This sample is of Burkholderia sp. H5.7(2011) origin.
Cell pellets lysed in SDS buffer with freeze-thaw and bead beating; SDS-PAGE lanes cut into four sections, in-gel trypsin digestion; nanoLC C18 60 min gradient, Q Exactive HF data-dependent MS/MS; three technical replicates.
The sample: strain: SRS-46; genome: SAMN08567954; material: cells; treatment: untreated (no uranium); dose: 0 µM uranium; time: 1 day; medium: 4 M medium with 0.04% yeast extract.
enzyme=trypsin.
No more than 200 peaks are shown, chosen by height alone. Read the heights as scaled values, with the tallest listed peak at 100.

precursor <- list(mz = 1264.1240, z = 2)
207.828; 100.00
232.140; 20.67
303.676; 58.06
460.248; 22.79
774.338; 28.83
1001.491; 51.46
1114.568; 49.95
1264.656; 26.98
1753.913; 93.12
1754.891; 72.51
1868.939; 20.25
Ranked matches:
  TGTVNWDPVDQTVLANEQVIDGR, 90%
Matched intensity: 53% | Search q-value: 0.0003 | Neutral mass: 2526.233 Da
Assigned peaks: 232.140 [y2]; 460.248 [y4]; 774.338 [b7]; 1001.491 [y9]; 1114.568 [y10]; 1753.913 [y16]; 1868.939 [y17]